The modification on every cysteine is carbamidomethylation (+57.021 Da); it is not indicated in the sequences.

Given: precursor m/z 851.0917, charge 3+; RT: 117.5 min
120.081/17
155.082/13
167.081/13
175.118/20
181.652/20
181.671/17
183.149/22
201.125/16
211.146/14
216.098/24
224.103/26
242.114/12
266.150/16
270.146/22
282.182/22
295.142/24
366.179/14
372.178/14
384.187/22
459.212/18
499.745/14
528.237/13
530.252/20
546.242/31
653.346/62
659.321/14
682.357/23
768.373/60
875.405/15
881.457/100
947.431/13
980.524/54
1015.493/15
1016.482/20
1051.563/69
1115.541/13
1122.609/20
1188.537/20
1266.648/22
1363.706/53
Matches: {"SSLEEITDIAEPGSAAVIDFMTVR": "99%"}
Modified residues: none
Molecular formula: C110H179N27O40S
Theoretical neutral mass: 2550.2523 Da
Intensity explained: 72%
Bond coverage: 12 of 23
From protein: Salicylate synthase (mbtI, P9WFX1)
Observed mass: 2550.253 Da
Peak labels: 120.08 imm. F; 155.08 internal-PG; 175.12 y1; 201.13 internal-SL; 216.10 internal-GSA; 224.10 internal-PGS-18; 242.11 internal-PGS; 270.15 b3-18; 372.18 internal-LEE; 384.19 internal-PGSAA; 459.21 internal-SLEE; 546.24 b5; 653.35 y5; 659.32 b6; 682.36 y13^2; 768.37 y6; 875.41 b8; 881.46 y7; 980.52 y8; 1051.56 y9; 1122.61 y10; 1266.65 y12; 1363.71 y13

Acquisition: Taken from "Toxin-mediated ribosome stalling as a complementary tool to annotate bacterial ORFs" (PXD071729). Source organism: Mycobacterium tuberculosis H37Rv. The proteins were cleaved with trypsin. For these measurements the instrument was Orbitrap Eclipse.